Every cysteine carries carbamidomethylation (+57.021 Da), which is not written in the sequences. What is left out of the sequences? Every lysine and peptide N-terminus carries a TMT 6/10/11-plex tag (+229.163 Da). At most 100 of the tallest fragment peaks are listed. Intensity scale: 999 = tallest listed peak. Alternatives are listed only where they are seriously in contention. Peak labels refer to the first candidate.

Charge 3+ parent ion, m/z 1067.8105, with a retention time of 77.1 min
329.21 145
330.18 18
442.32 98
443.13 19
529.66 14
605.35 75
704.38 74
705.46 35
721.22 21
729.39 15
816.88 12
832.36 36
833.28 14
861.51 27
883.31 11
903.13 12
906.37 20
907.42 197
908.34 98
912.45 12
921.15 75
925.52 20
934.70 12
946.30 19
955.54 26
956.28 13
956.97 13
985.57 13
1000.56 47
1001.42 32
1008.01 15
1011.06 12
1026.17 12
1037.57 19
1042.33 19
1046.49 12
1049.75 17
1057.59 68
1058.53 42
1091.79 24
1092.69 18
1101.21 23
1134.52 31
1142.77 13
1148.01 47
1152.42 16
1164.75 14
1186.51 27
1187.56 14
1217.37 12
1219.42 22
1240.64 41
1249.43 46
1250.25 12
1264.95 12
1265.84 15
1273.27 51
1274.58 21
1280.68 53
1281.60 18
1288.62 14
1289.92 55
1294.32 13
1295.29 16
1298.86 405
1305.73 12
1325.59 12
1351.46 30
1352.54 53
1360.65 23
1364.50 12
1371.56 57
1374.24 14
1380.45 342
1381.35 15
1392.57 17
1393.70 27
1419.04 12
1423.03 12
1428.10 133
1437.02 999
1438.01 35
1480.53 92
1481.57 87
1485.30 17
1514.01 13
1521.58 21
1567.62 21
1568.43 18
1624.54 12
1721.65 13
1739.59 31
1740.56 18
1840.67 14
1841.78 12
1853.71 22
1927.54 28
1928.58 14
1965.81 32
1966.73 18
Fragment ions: 329.21 is y3 +PGR; 442.32 is y4 +L; 605.35 is y5 +Y; 704.38 is y6 +V; 1274.58 is y12; 1148.01 is y22++; 721.22 is b4; 907.42 is b6 +GE; 1280.68 is b9 +PM(+15.99)E; 1351.46 is b10 +A; 1480.53 is b11 +E; 1567.62 is b12 +S; 1739.59 is b14 +GD; 921.15 is b15++ +T; 1101.21 is b19++; 1249.43 is b22++ +PAQ(+0.98); 1298.86 is b23++ +V; 1380.45 is b24++ +Y; 1437.02 is b25++ +L; 955.54 is b16-H2O++; 1240.64 is b22-H2O++; 1371.56 is b24-H2O++; 1428.10 is b25-H2O++; 443.13 is y4 13C; 705.46 is y6 13C; 908.34 is b6 13C; 1281.60 is b9 13C; 1481.57 is b11 13C; 1568.43 is b12 13C; 1740.56 is b14 13C
Candidate: TCETGEPM(+15.99)EAESGDTSSEGPAQ(+0.98)VYLPGR
Conf.: 30%
Also possible: TCETGEPM(+15.99)EAESGDTSSEGPAQVYLPGR via the M+1 peak (confidence 25%); other (confidence 45%)
Neutral mass: 3200.410 Da

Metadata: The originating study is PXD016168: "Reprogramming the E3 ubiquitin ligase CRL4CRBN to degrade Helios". Species: Homo sapiens. The proteins were cleaved with trypsin. Instrument: Orbitrap Fusion Lumos, CID. Fragment tolerance: 0.5 m/z.